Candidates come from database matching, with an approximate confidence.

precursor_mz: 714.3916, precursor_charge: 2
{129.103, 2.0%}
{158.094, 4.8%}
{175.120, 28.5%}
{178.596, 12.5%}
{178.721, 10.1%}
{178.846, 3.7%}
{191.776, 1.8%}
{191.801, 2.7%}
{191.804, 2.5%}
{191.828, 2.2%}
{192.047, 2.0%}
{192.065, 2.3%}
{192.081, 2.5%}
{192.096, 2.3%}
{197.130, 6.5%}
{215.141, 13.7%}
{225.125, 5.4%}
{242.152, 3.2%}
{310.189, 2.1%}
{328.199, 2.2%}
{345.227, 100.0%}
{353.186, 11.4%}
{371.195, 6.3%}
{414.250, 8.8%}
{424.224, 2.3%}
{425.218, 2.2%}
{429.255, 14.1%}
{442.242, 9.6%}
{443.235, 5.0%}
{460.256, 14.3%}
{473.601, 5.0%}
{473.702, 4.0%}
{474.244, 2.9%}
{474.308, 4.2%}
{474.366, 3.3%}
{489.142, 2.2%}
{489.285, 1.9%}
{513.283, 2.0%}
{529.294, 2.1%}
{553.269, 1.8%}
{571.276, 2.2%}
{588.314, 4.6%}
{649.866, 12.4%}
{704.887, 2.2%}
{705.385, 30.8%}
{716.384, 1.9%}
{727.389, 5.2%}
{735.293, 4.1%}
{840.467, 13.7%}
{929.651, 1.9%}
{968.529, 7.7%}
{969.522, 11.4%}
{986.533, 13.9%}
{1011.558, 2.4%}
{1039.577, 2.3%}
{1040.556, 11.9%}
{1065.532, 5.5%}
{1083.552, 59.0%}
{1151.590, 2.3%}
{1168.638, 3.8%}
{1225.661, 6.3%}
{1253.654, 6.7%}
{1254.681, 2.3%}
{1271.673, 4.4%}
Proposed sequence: ELQAELRQN[Deamidated]GLR
Est. probability: 0.99
Runners-up: -
Precursor mass error: +11.1 ppm
Bond coverage: 7 of 11
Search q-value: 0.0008
Observed mass: 1426.769 Da
Stretches of unproven order: L2-Q3, A4-E5, L6-R7, G10-L11
Peaks accounted for:
mz,ion
175.120,y1
345.227,y3
460.256,y4
588.314,y5
429.255,y7^2
529.294,y9^2
649.866,y11^2
371.195,b3
571.276,b5
840.467,b7
968.529,b8
1083.552,b9
1253.654,b11
158.094,y1-NH3
328.199,y3-NH3
442.242,y4-H2O
727.389,y6-NH3
969.522,y8-NH3
1039.577,y9-H2O
1040.556,y9-NH3
225.125,b2-H2O
353.186,b3-H2O
424.224,b4-H2O
553.269,b5-H2O
1065.532,b9-H2O
215.141,a2
1225.661,a11
705.385,precursor-H2O^2
242.152,int(LQ)
513.283,int(LRQN[Deamidated])

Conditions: The sample material stems from Homo sapiens. The digestion used trypsin. Acquired on Q Exactive with HCD.